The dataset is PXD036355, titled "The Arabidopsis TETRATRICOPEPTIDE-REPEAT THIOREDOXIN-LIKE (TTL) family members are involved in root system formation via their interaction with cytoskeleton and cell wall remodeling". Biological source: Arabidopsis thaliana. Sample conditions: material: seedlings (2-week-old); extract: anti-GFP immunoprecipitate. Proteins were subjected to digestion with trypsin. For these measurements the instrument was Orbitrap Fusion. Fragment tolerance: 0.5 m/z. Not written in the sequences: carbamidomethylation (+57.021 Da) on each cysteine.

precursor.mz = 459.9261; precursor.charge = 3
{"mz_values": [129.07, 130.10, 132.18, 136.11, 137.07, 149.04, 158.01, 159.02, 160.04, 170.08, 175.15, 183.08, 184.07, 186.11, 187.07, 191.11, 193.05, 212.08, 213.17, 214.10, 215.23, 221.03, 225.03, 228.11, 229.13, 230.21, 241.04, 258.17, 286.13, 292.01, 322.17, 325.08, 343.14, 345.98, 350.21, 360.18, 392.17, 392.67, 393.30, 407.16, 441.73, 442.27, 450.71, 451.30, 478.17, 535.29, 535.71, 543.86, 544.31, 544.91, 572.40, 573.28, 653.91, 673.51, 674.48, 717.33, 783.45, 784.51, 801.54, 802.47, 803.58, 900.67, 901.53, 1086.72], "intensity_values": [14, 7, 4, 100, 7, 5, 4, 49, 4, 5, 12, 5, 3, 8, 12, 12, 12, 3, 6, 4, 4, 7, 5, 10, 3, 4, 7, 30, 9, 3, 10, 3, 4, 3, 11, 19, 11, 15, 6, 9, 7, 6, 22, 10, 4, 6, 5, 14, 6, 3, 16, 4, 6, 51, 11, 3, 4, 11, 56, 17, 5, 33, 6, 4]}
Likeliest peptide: AGYWVQTLVGKR (confidence 99%)
Modifications: none | Bond coverage: 10 of 11 | Neutral mass: 1376.756 Da | Residues the ladder does not order: G10-K11
Fragment matches: 129.07 [b2]; 136.11 [imm(Y)]; 159.02 [imm(W)]; 175.15 [y1]; 230.21 [y4^2+]; 286.13 [y2-NH3]; 292.01 [b3]; 360.18 [y3]; 450.71 [y8^2+]; 478.17 [b4]; 543.86 [y9^2+]; 572.40 [y5]; 573.28 [y5 isotope]; 653.91 [y11^2+]; 673.51 [y6]; 674.48 [y6 isotope]; 784.51 [y7-NH3]; 801.54 [y7]; 802.47 [y7 isotope]; 900.67 [y8]; 1086.72 [y9]